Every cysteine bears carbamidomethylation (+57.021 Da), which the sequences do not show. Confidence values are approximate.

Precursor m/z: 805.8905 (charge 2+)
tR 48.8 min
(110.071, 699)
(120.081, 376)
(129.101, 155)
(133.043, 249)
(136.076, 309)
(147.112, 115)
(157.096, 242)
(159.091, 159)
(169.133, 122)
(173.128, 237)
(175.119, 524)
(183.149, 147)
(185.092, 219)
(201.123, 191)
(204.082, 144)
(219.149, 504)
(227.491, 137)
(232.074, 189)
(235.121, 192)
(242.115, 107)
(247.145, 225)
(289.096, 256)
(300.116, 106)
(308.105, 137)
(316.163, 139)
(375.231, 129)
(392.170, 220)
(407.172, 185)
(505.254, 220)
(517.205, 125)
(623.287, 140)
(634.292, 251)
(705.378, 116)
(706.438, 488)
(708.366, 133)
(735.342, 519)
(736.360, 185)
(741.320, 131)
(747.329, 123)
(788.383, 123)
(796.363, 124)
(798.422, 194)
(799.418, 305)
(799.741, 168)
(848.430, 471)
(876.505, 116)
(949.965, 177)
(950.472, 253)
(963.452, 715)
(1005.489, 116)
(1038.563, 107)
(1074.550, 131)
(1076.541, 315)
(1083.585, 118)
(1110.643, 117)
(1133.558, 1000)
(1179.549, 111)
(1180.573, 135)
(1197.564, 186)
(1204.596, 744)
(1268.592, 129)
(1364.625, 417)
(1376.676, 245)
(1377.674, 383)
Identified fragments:
immonium F	120.08
immonium C(cam)	133.04
y1	175.12
a2	219.15
int(CA)	232.07
b2	247.15
int(CAG)	289.10
int(FC)	308.11
y3	392.17
b3	407.17
y4	505.25
y5	634.29
y6	735.34
y7	848.43
y8	963.45
y9	1076.54
y10	1133.56
y11	1204.60
y12	1364.63
Candidates: {"VFCAGLDLTEICGR": "confident"}
Calculated monoisotopic mass: 1609.7592 Da | Matched intensity: 48% | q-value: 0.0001 | Residues the ladder does not order: V1-F2, C12-G13

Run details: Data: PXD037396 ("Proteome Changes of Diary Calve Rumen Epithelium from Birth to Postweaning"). Origin (species): Bos taurus. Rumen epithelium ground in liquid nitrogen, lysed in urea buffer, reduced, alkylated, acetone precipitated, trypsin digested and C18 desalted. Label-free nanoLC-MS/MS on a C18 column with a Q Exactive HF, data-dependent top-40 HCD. Recorded for this sample: strain: Holstein; material: rumen epithelium. The digest was prepared with trypsin. Instrument = Q Exactive HF; fragmentation = HCD.